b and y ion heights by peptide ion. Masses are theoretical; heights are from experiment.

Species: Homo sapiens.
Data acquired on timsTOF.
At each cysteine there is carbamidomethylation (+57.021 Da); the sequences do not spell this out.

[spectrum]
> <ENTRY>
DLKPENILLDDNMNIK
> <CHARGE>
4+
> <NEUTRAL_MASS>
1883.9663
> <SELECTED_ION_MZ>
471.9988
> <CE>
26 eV
{481.734, 77}[y8^2] {538.276, 54}[y9^2] {583.309, 35}[b5]
{619.323, 75}[y5] {697.352, 46}[b6] {810.436, 97}[b7]
{828.935, 58}[y14^2] {849.377, 45}[y7] {962.461, 32}[y8]
{1075.545, 100}[y9] {1188.629, 22}[y10]

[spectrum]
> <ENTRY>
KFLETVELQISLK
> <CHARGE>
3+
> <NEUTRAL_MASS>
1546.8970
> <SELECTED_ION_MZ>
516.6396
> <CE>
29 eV
{260.197, 25}[y2] {276.171, 52}[b2] {310.176, 50}[b5^2]
{347.229, 67}[y3] {389.255, 36}[b3] {460.313, 77}[y4]
{465.287, 53}[y8^2] {480.774, 33}[b8^2] {518.297, 42}[b4]
{588.372, 90}[y5] {601.345, 68}[b10^2] {619.345, 100}[b5]
{701.403, 71}[b12^2] {701.456, 53}[y6] {718.413, 22}[b6]
{830.498, 62}[y7] {847.456, 31}[b7] {929.567, 24}[y8]
{960.540, 28}[b8] {1088.599, 35}[b9] {1201.683, 26}[b10]

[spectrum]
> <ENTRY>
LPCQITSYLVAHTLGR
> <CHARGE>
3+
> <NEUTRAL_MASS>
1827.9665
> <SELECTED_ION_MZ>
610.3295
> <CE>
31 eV
{345.224, 22}[y3] {377.222, 100}[y7^2] {446.272, 28}[y4]
{499.233, 20}[b4] {558.812, 59}[y10^2] {583.331, 17}[y5]
{612.317, 27}[b5] {654.368, 24}[y6] {665.878, 50}[y12^2]
{713.365, 48}[b6] {729.907, 51}[y13^2] {753.437, 55}[y7]
{800.397, 18}[b7] {809.922, 28}[y14^2] {858.448, 54}[y15^2]
{866.521, 25}[y8] {963.460, 27}[b8] {1029.584, 69}[y9]
{1076.545, 29}[b9] {1116.616, 17}[y10] {1217.664, 39}[y11]
{1330.748, 16}[y12]

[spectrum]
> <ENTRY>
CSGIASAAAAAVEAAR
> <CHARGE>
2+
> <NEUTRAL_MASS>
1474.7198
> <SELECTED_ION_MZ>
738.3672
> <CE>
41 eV
{246.156, 32}[y2] {248.070, 38}[b2] {305.091, 89}[b3]
{317.193, 46}[y3] {418.175, 66}[b4] {446.236, 25}[y4]
{489.213, 41}[b5] {545.304, 20}[y5] {576.245, 39}[b6]
{616.341, 44}[y6] {647.282, 67}[b7] {687.378, 19}[y7]
{718.319, 41}[b8] {758.416, 81}[y8] {789.356, 21}[b9]
{829.453, 100}[y9] {900.490, 44}[y10] {931.430, 15}[b11]
{987.522, 51}[y11] {1058.559, 77}[y12] {1171.643, 31}[y13]
{1228.664, 28}[y14] {1315.696, 32}[y15]

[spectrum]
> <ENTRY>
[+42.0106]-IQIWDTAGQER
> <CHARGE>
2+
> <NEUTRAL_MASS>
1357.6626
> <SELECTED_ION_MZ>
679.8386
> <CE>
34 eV
{284.160, 35}[b2] {397.245, 45}[b3] {432.220, 42}[y3]
{489.242, 48}[y4] {560.279, 31}[y5] {583.324, 39}[b4]
{661.326, 11}[y6] {698.351, 23}[b5] {776.353, 76}[y7]
{962.433, 100}[y8] {1075.517, 20}[y9] {1203.575, 15}[y10]

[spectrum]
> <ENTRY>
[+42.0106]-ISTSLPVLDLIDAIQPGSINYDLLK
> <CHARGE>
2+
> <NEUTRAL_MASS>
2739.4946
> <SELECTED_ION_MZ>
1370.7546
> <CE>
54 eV
{373.281, 25}[y3] {431.214, 12}[b4] {488.308, 11}[y4]
{544.298, 34}[b5] {641.350, 43}[b6] {651.371, 10}[y5]
{740.419, 31}[b7] {765.414, 23}[y6] {853.503, 44}[b8]
{878.498, 30}[y7] {965.530, 22}[y8] {968.530, 23}[b9]
{1022.552, 12}[y9] {1081.614, 23}[b10] {1119.604, 100}[y10]
{1194.698, 43}[b11] {1247.663, 17}[y11] {1309.725, 24}[b12]
{1360.747, 15}[y12] {1380.762, 41}[b13] {1493.846, 16}[b14]
{1546.811, 9}[y14] {1621.905, 19}[b15]

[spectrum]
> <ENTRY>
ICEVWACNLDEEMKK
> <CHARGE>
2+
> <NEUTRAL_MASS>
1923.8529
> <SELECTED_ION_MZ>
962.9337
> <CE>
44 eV
{403.165, 100}[b3] {502.233, 78}[b4] {535.291, 90}[y4]
{664.333, 60}[y5] {688.312, 88}[b5] {759.349, 48}[b6]
{779.360, 72}[y6] {1146.507, 64}[b9] {1166.518, 43}[y9]
{1237.555, 57}[y10] {1423.634, 77}[y11] {1522.703, 76}[y12]

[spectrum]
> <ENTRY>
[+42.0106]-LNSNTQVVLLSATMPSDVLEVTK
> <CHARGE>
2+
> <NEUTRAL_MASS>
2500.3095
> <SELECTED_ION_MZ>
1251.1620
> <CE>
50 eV
{248.160, 89}[y2] {347.229, 91}[y3] {471.220, 50}[b4]
{572.267, 100}[b5] {589.356, 55}[y5] {700.326, 64}[b6]
{799.394, 73}[b7] {898.463, 69}[b8] {987.536, 76}[y9]
{1011.547, 46}[b9] {1118.576, 67}[y10] {1124.631, 42}[b10]
{1211.663, 53}[b11] {1219.624, 38}[y11] {1290.661, 69}[y12]
{1377.693, 43}[y13] {1383.748, 23}[b13] {1490.777, 30}[y14]
{1611.841, 30}[b15]

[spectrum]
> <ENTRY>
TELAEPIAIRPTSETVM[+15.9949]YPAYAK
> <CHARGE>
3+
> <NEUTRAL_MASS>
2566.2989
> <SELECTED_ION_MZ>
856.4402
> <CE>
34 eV
{231.098, 42}[b2] {344.182, 26}[b3] {415.219, 56}[b4]
{544.261, 48}[b5] {549.303, 18}[y5] {641.314, 9}[b6]
{712.366, 13}[y6] {754.398, 19}[b7] {815.401, 22}[y14^2]
{825.435, 12}[b8] {854.959, 26}[b16^2] {859.402, 5}[y7]
{871.943, 48}[y15^2] {907.461, 34}[y16^2] {938.519, 21}[b9]
{958.470, 15}[y8] {964.003, 18}[y17^2] {1012.530, 100}[y18^2]
{1077.051, 19}[y19^2] {1094.054, 20}[b20^2] {1094.620, 24}[b10]
{1112.570, 19}[y20^2] {1169.112, 28}[y21^2] {1188.561, 8}[y10]

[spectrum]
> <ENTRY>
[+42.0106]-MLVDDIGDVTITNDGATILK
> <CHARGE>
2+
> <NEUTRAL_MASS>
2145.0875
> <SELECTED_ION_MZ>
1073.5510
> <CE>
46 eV
{260.197, 60}[y2] {287.142, 64}[b2] {386.211, 31}[b3]
{474.329, 63}[y4] {501.238, 70}[b4] {602.387, 81}[y6]
{616.265, 91}[b5] {717.414, 19}[y7] {729.349, 73}[b6]
{786.370, 26}[b7] {831.457, 45}[y8] {901.397, 81}[b8]
{932.505, 100}[y9] {1000.466, 35}[b9] {1045.589, 93}[y10]
{1146.636, 24}[y11] {1214.597, 27}[b11] {1245.705, 46}[y12]
{1360.732, 40}[y13] {1417.753, 36}[y14] {1530.837, 64}[y15]